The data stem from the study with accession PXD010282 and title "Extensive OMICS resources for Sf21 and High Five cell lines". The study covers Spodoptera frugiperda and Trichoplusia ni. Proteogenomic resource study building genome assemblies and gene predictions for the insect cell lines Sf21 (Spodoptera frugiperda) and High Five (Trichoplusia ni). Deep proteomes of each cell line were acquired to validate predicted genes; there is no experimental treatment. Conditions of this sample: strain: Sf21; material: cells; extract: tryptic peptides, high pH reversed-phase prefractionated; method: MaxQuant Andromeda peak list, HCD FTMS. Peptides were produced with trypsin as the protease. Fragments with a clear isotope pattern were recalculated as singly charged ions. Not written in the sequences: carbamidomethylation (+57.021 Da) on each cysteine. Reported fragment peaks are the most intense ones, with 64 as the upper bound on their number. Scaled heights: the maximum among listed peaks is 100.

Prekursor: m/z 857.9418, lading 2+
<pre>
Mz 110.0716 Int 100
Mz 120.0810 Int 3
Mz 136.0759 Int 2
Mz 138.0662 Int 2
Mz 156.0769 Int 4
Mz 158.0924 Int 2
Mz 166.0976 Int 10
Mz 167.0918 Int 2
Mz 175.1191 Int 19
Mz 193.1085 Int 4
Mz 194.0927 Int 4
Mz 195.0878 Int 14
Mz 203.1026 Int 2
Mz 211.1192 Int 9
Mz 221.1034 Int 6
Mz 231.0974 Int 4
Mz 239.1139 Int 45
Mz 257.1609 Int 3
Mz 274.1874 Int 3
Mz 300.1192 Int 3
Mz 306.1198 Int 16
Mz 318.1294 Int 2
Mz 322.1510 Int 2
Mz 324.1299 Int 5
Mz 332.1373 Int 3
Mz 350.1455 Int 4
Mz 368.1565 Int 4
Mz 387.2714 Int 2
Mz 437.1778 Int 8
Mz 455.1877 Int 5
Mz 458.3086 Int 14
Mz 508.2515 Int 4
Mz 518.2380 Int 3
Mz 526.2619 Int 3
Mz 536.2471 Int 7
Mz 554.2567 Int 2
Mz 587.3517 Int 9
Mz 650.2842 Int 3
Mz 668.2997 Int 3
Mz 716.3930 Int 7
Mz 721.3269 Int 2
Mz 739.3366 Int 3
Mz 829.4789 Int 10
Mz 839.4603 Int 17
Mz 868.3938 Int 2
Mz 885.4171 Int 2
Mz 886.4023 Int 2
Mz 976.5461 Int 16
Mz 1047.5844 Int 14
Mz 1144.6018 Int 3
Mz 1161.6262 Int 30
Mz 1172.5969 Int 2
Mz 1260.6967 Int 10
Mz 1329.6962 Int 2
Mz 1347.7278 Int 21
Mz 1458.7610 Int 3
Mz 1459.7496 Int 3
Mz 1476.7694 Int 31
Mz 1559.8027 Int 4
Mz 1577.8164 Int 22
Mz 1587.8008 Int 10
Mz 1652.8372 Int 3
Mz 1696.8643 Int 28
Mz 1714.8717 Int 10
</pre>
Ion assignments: y1 at 175.1191, y2 at 274.1874, y3 at 387.2714, y4 at 458.3086, y5 at 587.3517, y6 at 716.3930, y7 at 829.4789, y8 at 976.5461, y9 at 1047.5844, y10 at 1161.6262, y11 at 1260.6967, y12 at 1347.7278, y13 at 1476.7694, y14 at 1577.8164, b2 at 239.1139, b3 at 368.1565, b4 at 455.1877, b5 at 554.2567, b6 at 668.2997, b7 at 739.3366, b8 at 886.4023, y1-17 at 158.0924, y2-17 at 257.1609, y10-17 at 1144.6018, y13-18 at 1458.7610, y13-17 at 1459.7496, y14-18 at 1559.8027, b2-18 at 221.1034, b3-18 at 350.1455, b4-18 at 437.1778, b5-18 at 536.2471, b6-18 at 650.2842, b7-18 at 721.3269, b8-18 at 868.3938, a2 at 211.1192, a5 at 526.2619, precursor at 1714.8717, internal TE-28 at 203.1026, internal TE at 231.0974, internal TES-18 at 300.1192, internal TES at 318.1294, imm(H) at 110.0716, imm(F) at 120.0810
Matches: {"HTESVNAFLEEAIVR": 0.99}
Elemental formula: C75H119N21O25
Calculated mass: 1713.8686 Da
Mass error: +0.3 ppm
Backbone bonds with an ion: 14 of 14
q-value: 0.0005
Protein: Deoxyribodipyrimidine photo-lyase (LOC118282024, A0A9R0ETD8)
Organism: Spodoptera frugiperda
Measured neutral mass: 1713.869 Da
Residues the ladder does not order: none